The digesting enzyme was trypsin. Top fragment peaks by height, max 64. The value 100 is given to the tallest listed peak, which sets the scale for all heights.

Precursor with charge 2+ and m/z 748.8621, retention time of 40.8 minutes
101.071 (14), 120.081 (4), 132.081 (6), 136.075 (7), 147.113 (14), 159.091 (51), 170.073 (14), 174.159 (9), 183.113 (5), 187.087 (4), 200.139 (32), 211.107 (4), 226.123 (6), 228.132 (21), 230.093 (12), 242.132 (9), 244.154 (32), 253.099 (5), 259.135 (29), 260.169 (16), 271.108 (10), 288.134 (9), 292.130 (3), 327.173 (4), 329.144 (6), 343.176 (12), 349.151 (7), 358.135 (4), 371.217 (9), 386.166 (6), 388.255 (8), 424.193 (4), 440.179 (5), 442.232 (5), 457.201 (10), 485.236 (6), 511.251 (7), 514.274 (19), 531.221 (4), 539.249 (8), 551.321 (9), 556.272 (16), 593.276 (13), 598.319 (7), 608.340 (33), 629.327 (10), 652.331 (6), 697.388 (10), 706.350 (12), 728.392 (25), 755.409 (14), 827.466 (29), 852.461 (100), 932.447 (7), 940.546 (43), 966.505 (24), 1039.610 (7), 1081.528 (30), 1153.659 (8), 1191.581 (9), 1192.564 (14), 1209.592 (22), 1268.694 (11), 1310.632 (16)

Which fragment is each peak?
y1 147.11
y3 388.26
y4 551.32
y5 608.34
y6 755.41
y7 852.46
y8 966.51
y9 1081.53
y10 1209.59
y11 1310.63
b2 288.13
b4 531.22
y10-H2O 1191.58
y10-NH3 1192.56
int YQ 292.13
int GYQ 349.15
int QDN 358.14
int PFGYQ 593.28
Q immonium 101.07
F immonium 120.08
Y immonium 136.08
W immonium 159.09

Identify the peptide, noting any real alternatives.
WTQDNPFGYQIK
ID confidence: 0.99
Other possibilities: -

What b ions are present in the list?
b2 and b4.

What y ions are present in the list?
y1, y3, y4, y5, y6, y7, y8, y9, y10 and y11.

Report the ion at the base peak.
m/z: 852.461 | Ion: y7 | Description: the last 7 residues (PFGYQIK), charge 1+